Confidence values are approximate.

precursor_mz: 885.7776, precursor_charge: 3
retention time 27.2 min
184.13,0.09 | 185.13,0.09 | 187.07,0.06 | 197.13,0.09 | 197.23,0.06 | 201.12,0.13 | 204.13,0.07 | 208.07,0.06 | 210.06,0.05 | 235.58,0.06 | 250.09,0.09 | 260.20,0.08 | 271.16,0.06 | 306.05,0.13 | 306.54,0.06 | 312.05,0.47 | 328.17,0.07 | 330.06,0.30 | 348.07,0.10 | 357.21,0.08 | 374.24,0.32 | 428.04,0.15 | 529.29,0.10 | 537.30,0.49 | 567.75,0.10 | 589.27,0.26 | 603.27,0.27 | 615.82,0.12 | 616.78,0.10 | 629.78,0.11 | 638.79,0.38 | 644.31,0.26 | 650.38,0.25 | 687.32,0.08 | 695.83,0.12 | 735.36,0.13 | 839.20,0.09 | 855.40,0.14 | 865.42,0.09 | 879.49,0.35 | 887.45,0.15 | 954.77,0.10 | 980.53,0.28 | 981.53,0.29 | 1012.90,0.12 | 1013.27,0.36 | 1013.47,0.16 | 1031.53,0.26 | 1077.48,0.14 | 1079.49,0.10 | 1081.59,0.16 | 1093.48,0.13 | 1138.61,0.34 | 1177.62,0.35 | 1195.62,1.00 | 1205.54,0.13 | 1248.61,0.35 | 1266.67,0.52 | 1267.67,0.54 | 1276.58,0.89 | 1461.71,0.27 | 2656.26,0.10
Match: SRVWDFNGDGAALAGGTTTQLYNLK
How sure: very strong
Chemical formula: C117H179N33O38
Monoisotopic mass: 2654.3089 Da
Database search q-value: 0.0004
Protein's organism: Caulobacter vibrioides
Order taken from the database: S1-W4, F6-D9, T19-Q20, L24-K25
Identified fragments: 260.20 = y2, 374.24 = y3, 537.30 = y4, 650.38 = y5, 879.49 = y7, 980.53 = y8, 1081.59 = y9, 1138.61 = y10, 1195.62 = y11, 1266.67 = y12, 529.29 = b4, 644.31 = b5, 1077.48 = b9, 567.75 = b10++, 1205.54 = b11, 603.27 = b11++, 1276.58 = b12, 638.79 = b12++, 357.21 = y3-NH3, 1177.62 = y11-H2O, 629.78 = b12-H2O++, 185.13 = internal AL, 981.53 = y8 13C

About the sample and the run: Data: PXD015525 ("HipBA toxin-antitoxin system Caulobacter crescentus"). The specimen is from Caulobacter vibrioides NA1000. Recorded for this sample: strain: NA1000; material: cells; genotype: wild type; time: exponential phase; medium: PYE; extract: SCX fraction, IMAC phosphopeptide enrichment. Peptides were produced with trypsin as the protease. Fragmentation was carried out by HCD, with Q Exactive as the instrument.